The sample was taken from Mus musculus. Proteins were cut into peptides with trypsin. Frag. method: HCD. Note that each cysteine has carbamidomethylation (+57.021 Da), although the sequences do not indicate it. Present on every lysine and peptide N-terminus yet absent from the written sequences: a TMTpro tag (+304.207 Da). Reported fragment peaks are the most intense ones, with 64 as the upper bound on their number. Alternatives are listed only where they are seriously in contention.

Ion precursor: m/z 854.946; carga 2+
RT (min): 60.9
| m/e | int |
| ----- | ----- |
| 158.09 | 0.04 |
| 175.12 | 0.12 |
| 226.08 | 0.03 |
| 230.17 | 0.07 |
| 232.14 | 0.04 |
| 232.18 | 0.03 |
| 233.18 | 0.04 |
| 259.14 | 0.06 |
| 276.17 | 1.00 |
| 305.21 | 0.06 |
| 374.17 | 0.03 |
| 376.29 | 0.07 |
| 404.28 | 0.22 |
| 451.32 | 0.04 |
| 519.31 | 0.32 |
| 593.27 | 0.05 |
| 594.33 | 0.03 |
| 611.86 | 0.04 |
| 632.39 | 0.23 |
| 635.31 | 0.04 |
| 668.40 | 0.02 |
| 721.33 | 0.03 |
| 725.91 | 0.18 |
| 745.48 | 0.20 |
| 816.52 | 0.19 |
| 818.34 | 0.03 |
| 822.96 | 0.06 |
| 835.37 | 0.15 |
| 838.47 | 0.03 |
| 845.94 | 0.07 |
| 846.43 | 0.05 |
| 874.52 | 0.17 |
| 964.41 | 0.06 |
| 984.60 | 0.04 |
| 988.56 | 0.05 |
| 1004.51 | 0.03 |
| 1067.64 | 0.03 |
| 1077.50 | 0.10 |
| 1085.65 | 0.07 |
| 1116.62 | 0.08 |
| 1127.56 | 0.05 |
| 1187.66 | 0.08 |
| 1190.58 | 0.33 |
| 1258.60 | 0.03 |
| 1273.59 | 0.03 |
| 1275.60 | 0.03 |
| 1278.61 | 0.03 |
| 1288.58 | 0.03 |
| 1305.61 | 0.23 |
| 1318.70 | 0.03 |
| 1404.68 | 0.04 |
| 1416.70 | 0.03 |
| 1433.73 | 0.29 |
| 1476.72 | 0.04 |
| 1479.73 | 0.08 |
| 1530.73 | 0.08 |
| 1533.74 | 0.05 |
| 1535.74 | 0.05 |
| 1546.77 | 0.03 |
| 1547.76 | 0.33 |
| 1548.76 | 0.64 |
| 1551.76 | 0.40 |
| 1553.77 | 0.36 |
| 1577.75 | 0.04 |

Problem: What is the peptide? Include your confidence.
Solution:
- VDILENQAMDTR | 99%

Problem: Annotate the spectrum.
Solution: y1 (175.12) | y2 (276.17) | y5 (593.27) | y6 (721.33) | y7 (835.37) | y8 (964.41) | y9 (1077.50) | y10 (1190.58) | y11 (1305.61) | b1 (404.28) | b2 (519.31) | b3 (632.39) | b4 (745.48) | b5 (874.52) | b6 (988.56) | b7 (1116.62) | b8 (1187.66) | b9 (1318.70) | b10 (1433.73) | y1-NH3 (158.09) | y2-NH3 (259.14) | y3-NH3 (374.17) | y7-NH3 (818.34) | y11-NH3 (1288.58) | b10-NH3 (1416.70) | a1 (376.29) | parent-H2O++ (845.94) | parent-NH3++ (846.43) | tag ion (305.21)

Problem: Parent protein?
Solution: Glutathione S-transferase Mu 2 (Gstm2, P15626), residues 97 to 108.